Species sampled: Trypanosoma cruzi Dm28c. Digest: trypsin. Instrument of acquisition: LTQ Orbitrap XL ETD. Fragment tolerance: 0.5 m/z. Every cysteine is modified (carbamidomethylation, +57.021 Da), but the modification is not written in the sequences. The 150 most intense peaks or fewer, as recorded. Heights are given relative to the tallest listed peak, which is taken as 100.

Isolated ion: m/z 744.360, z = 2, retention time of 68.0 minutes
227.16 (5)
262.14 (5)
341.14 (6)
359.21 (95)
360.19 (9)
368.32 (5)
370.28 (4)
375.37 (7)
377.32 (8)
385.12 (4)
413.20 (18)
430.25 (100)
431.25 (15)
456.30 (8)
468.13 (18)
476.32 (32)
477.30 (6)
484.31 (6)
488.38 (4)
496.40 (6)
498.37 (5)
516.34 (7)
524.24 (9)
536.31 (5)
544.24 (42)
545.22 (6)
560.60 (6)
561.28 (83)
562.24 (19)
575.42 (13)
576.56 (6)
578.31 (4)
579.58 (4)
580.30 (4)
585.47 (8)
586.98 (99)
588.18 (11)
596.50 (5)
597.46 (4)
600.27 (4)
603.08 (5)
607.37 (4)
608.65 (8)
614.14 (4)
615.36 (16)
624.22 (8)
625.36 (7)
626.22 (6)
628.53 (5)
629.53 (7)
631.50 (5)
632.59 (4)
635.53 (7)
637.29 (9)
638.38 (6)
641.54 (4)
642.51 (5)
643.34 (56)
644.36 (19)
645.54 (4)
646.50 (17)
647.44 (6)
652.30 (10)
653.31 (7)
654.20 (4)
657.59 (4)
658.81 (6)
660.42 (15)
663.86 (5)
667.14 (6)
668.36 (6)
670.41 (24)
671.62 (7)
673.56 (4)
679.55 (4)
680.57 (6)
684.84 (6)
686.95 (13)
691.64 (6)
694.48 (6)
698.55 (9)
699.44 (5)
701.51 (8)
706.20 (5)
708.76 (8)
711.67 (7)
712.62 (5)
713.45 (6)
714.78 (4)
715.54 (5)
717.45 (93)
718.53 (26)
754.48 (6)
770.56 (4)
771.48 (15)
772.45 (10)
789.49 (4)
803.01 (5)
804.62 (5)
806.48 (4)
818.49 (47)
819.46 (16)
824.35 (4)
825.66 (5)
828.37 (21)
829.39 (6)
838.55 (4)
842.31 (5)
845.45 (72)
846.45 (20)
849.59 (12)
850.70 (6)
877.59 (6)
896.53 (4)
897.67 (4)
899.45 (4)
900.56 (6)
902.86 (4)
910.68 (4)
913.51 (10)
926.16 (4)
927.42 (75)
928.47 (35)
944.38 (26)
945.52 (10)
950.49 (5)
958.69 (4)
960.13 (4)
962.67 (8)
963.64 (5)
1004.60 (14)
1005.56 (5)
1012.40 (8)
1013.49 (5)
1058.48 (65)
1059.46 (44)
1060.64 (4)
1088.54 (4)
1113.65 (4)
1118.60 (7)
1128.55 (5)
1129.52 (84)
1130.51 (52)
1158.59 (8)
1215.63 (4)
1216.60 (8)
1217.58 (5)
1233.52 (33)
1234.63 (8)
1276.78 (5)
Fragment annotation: y2 +SR 262.14, y3 +P 359.21, y4 +A 430.25, y5 +M 561.28, y6 +V 660.42, y7 +G 717.45, y8 +Q 845.45, y9 +V 944.38, y11(2+) +PM 586.98, b4 413.20, b5 +M 544.24, b6 +V 643.34, b7 +Q 771.48, b8 +G 828.37, b9 +V 927.42, b10 +M 1058.48, b11 +A 1129.52, a6 615.36, y3 13C 360.19, y4 13C 431.25, b5 13C 545.22, y5 13C 562.24, b6 13C 644.36, y7 13C 718.53, b7 13C 772.45, b8 13C 829.39, y8 13C 846.45, b9 13C 928.47, y9 13C 945.52, b10 13C 1059.46, b11 13C 1130.51
Candidates:
  (pyro)-QGFPMVQGVMAPSR 99%
Formula: C65H102N18O18S2
Explained intensity: 60%
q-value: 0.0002
Observed mass: 1486.705 Da